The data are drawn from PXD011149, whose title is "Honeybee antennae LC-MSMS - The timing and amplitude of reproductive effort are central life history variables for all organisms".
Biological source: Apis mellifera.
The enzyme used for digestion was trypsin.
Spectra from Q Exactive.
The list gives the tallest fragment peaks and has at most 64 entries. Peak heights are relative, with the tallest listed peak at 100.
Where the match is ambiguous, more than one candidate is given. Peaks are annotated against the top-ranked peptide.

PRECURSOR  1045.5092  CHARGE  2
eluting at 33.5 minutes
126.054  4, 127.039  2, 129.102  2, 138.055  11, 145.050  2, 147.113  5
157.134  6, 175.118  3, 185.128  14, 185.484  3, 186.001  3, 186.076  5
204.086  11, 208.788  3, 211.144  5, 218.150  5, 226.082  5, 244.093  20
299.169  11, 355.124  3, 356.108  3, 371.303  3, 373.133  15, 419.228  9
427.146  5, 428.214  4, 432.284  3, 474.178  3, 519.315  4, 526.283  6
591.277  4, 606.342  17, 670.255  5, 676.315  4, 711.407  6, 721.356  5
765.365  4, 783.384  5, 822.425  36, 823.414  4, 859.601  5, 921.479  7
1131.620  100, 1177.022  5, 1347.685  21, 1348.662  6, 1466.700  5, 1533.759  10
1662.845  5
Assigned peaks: 147.11 -> y1, 218.15 -> y2, 432.28 -> y4, 519.32 -> y5, 606.34 -> y6, 822.43 -> y8, 921.48 -> y9, 1131.62 -> y11, 1347.69 -> y13, 1533.76 -> y15, 185.13 -> b2, 299.17 -> b3, 428.21 -> b4, 129.10 -> y1-18, 157.13 -> a2, 211.14 -> internal PL, 226.08 -> internal NE-18, 244.09 -> internal NE, 355.12 -> internal NEE-18, 373.13 -> internal NEE, 526.28 -> internal PLVTD
Likeliest peptide: AINEEGESEPLVTDSSTIAK, probability 0.99
Chemical formula: C87H144N22O37; Precursor error: -1.2 ppm; Share of listed intensity explained: 70%; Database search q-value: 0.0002; Organism: Apis mellifera; Precursor neutral mass: 2089.004 Da